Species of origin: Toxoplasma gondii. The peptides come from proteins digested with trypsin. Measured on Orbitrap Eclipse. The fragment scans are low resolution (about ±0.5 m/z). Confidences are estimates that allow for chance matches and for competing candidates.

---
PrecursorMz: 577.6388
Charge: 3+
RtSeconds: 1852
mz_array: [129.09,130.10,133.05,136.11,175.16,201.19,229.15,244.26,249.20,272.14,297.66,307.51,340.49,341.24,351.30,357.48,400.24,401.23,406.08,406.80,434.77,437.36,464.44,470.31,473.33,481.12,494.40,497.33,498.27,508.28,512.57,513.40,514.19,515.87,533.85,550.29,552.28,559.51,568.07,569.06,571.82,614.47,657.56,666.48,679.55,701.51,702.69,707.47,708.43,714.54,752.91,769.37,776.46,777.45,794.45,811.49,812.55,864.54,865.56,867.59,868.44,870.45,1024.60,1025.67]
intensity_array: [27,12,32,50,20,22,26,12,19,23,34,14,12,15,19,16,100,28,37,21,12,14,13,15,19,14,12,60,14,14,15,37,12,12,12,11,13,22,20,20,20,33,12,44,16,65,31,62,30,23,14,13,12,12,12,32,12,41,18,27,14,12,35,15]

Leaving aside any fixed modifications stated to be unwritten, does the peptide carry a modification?
Yes, as follows: carbamidomethylation on C7.

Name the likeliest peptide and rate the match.
1. RQDPPLC(cam)YSTLKPR (confidence 99%)

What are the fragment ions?
* 129.09 = a1
* 136.11 = imm(Y)
* 175.16 = y1
* 249.20 = b4++
* 272.14 = y2
* 297.66 = b5++
* 351.30 = y6++
* 400.24 = b3 or y3
* 497.33 = b4
* 498.27 = b4 13C
* 513.40 = y4
* 515.87 = b8++
* 550.29 = b9-H2O++
* 559.51 = b9++
* 571.82 = p-H2O+++
* 614.47 = y5
* 657.56 = b11-H2O++ or y11-H2O++
* 666.48 = y11++ or b11++
* 701.51 = y6
* 702.69 = y6 13C
* 707.47 = b6
* 708.43 = b6 13C
* 864.54 = y7
* 865.56 = y7 13C
* 867.59 = b7
* 868.44 = b7 13C
* 1024.60 = y8
* 1025.67 = y8 13C

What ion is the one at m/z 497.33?
The ion at m/z 497.33 is b4, corresponding to the first 4 residues (RQDP), charge 1+.

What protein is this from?
Uncharacterized protein (TGME49_274120, S8GJQ7), residues 282 to 295.